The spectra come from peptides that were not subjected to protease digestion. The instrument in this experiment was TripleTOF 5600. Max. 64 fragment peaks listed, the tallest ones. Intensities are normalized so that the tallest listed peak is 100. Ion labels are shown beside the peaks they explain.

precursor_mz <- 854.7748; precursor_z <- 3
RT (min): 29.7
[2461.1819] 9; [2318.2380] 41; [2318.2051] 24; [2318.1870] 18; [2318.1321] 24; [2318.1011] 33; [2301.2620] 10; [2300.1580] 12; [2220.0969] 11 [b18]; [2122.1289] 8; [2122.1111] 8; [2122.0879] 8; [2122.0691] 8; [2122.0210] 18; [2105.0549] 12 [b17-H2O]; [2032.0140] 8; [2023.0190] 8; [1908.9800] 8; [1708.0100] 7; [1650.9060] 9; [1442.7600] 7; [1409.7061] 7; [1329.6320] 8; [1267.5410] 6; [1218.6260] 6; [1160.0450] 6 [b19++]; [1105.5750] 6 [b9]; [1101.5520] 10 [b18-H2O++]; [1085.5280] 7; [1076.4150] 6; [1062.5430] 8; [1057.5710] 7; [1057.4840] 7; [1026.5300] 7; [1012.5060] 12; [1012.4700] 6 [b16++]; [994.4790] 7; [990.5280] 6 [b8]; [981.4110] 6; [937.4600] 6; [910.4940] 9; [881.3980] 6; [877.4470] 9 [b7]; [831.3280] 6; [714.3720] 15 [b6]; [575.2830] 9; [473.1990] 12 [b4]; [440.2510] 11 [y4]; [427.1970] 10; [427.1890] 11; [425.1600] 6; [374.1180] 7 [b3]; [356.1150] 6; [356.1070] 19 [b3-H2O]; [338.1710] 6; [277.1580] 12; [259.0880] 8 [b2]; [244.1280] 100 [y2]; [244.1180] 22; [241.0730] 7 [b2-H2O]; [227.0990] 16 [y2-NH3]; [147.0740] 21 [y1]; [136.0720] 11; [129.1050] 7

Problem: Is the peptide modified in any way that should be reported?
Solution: No, nothing to report.

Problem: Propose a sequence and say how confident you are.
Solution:
* EEDVKIYLDENYERINVPVPQ | 0.99

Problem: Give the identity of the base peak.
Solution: Assignment for m/z 244.1280: y2, i.e. the last 2 residues (PQ), charge 1+.

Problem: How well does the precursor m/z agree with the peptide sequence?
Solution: By calculation the m/z is 854.7623, which means an error of +14.7 ppm.